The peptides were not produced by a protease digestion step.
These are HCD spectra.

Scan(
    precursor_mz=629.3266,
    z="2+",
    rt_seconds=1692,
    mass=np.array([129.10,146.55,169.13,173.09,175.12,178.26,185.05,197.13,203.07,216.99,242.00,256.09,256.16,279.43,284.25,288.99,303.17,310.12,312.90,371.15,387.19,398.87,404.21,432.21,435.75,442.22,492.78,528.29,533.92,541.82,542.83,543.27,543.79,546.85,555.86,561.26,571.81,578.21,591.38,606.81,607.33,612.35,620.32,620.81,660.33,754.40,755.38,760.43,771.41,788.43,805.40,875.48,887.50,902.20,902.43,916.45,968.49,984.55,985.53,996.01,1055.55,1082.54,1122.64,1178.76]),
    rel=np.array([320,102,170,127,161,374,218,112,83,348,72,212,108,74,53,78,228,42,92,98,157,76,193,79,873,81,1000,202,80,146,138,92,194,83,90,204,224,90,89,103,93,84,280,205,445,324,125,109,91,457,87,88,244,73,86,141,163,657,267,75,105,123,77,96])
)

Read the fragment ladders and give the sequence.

The neutral mass calculated from the precursor m/z 629.3266 and charge 2+ is 1256.639 Da.

Starting from water plus a proton (19.018), the y series reads from the C-terminus:
y1 175.12: +156.10 = R
y2 303.17: +128.05 = Q
y4 561.26: +258.09 = possibly E + E
y5 660.33: +99.07 = V
y6 788.43: +128.10 = K
y7 887.50: +99.07 = V
y8 984.55: +97.05 = P
Last y -> MH+ (whole peptide): 273.10 = maybe S + W; order not shown

The b ladder begins at 1.007 (a proton) and is read from the N-terminus:
b2 203.07: +202.06 = maybe A + M, or C + V, or D + S; order not shown
b4 371.15: +168.08 = maybe A + P; order not shown

Given the precursor mass, the b ion at 203.07 and the y ion at 984.55 break bonds that are 71.03 apart: A

Result: [gap 202.06]APVKV[gap 258.09]QR, incomplete where a mass is shown.

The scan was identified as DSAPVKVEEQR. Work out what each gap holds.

202.06 Da is DS, whose residues add up to 202.059.
258.09 Da is EE, whose residues add up to 258.085.
The peptide's calculated mass is 1256.636 Da.

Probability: 0.99
Peak annotations:
- 492.78: y(8)++
- 984.55: y(8)+
- 788.43: y(6)+
- 660.33: y(5)+
- 620.32: precursor-H2O++
- 887.50: y(7)+
- 303.17: y(2)+
- 571.81: y(10)++
- 185.05: b(2)-H2O+
- 256.09: b(3)-H2O+
- 620.81: precursor-NH3++
- 561.26: y(4)+
- 528.29: y(9)++
- 169.13: internal PV-CO
- 175.12: y(1)+
- 197.13: internal PV
- 371.15: b(4)+
- 771.41: y(6)-NH3+
- 203.07: b(2)+